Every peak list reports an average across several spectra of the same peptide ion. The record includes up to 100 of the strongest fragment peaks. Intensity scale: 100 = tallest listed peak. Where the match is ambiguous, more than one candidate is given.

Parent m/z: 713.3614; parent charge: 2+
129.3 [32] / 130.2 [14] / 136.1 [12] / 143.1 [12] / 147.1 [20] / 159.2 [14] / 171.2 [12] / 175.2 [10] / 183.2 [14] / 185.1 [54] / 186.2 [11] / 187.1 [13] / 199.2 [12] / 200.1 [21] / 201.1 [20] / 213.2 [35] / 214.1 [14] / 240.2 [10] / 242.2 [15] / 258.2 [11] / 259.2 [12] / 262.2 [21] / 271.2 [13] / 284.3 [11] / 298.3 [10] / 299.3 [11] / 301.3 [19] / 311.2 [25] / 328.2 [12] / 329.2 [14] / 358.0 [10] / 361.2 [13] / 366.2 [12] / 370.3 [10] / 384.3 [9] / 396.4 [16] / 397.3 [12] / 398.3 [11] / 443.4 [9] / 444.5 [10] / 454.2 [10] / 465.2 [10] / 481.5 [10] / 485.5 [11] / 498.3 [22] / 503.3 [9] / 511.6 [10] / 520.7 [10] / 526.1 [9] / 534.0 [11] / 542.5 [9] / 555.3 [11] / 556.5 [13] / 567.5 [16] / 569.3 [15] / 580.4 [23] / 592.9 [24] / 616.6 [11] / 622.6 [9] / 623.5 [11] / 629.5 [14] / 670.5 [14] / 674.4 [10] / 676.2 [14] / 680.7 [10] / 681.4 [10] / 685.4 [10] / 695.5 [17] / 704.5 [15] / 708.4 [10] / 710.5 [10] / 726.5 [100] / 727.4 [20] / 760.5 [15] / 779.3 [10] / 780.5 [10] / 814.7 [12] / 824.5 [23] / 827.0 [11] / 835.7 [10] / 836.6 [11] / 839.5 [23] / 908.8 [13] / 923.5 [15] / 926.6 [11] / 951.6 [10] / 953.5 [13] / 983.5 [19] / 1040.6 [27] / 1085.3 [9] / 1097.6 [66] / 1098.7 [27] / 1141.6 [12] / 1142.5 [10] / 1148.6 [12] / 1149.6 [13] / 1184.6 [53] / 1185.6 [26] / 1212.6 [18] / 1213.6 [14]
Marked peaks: y1 (147.1), y2 (262.2), y3 (361.2), y4 (498.3), y5 (629.5), y6 (726.5), y7 (839.5), y8 (926.6), y9 (983.5), y10 (1040.6), y11 (1097.6), y12 (1184.6), b3 (242.2), b4 (329.2), b6 (443.4), y6-H2O (708.4), b4-H2O (311.2), b8-H2O (569.3), a4 (301.3), b2 or y1-H2O (129.3), prec-H2O^2+ (704.5), y6 M+1 (727.4), y11 M+1 (1098.7), y12 M+1 (1185.6)
Best hit: AGISGGGSLPMHVDK
Confidence: 0.99
Modifications: none
Molecular formula: C60H100N18O20S
Calculated mass: 1424.7082 Da
Explained intensity: 38%

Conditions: This one is from Zea mays. How were the ions fragmented? By HCD. Fragment m/z values are accurate only to about 0.5.